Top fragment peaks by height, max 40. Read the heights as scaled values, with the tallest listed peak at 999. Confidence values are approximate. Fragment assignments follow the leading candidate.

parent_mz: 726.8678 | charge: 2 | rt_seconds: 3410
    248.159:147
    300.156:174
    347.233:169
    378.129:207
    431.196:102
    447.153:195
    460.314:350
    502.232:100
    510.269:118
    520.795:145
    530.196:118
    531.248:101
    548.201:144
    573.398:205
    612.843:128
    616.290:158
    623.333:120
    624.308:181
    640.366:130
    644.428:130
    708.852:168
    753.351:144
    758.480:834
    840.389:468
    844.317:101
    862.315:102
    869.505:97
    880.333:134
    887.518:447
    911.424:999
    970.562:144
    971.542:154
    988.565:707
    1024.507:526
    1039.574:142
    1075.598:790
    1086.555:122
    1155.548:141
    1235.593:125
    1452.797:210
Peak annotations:
y2	248.159
y3	347.233
b3	378.129
b4-H2O	447.153
y4	460.314
b5-H2O	548.201
y5	573.398
y6	644.428
y7	758.480
b8-H2O	862.315
y8-H2O	869.505
b8	880.333
y8	887.518
y9-H2O	970.562
y9-NH3	971.542
y9	988.565
y10	1075.598
Plausible peptides:
1) DDFSTENAILVTK (0.99)
PTMs: none
Calculated monoisotopic mass: 1451.7144 Da
Intensity explained: 51%
Likely co-fragmented peptide: GLEMIASENFTSR [z=2] - b3 300.156, b4 431.196, y4 510.269, y5 624.308, y6 753.351, y7 840.389, y8 911.424, y9 1024.507, y10 1155.548

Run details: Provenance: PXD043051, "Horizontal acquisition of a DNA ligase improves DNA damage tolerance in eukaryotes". The sample was taken from Adineta vaga. Sample details: material: whole animal soluble protein extract. Digestion of the proteins employed trypsin. Spectrometer: timsTOF Pro.